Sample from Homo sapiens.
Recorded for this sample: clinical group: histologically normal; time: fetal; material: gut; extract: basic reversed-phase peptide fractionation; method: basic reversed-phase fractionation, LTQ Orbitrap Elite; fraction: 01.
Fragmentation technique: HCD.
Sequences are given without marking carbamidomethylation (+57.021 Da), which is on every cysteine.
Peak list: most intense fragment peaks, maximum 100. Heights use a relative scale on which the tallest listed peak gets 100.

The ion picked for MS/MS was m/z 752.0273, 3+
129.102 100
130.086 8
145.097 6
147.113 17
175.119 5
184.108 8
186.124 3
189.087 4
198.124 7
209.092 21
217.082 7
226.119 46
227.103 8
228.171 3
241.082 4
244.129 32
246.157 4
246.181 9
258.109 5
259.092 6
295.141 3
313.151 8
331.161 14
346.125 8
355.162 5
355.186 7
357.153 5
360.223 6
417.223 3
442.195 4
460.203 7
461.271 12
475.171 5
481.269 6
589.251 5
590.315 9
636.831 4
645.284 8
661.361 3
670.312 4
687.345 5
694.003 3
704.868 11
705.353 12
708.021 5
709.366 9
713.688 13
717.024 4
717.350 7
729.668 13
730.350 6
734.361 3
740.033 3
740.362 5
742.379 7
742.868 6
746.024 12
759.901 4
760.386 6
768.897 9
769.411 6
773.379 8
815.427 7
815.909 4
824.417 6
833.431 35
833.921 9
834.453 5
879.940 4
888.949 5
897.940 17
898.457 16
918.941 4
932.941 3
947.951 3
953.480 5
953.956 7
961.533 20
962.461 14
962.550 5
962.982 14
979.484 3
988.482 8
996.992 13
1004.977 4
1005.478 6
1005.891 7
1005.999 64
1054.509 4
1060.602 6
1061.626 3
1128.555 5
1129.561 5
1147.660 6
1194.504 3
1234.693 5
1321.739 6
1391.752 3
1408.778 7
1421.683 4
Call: DKSEEEQSSSSVKKDETNVK
Est. probability: 0.99
Mods: none; Precursor mass error: -0.3 ppm; Cleavages seen: 15 of 19; Observed mass: 2253.060 Da
Peaks accounted for:
| m/z | ion |
|---|---|
| 147.113 | y1 |
| 246.181 | y2 |
| 360.223 | y3 |
| 461.271 | y4 |
| 590.315 | y5 |
| 833.431 | y7 |
| 417.223 | y7^2 |
| 961.533 | y8 |
| 481.269 | y8^2 |
| 1060.602 | y9 |
| 704.868 | y13^2 |
| 768.897 | y14^2 |
| 897.940 | y16^2 |
| 962.461 | y17^2 |
| 713.688 | y19^3 |
| 244.129 | b2 |
| 331.161 | b3 |
| 460.203 | b4 |
| 589.251 | b5 |
| 129.102 | y1-H2O |
| 130.086 | y1-NH3 |
| 228.171 | y2-H2O |
| 815.427 | y7-H2O |
| 760.386 | y14-NH3^2 |
| 824.417 | y15-H2O^2 |
| 953.956 | y17-NH3^2 |
| 226.119 | b2-H2O |
| 227.103 | b2-NH3 |
| 313.151 | b3-H2O |
| 442.195 | b4-H2O |
| 746.024 | precursor-H2O^3 |
| 346.125 | internal SEE |
| 475.171 | internal SEEE |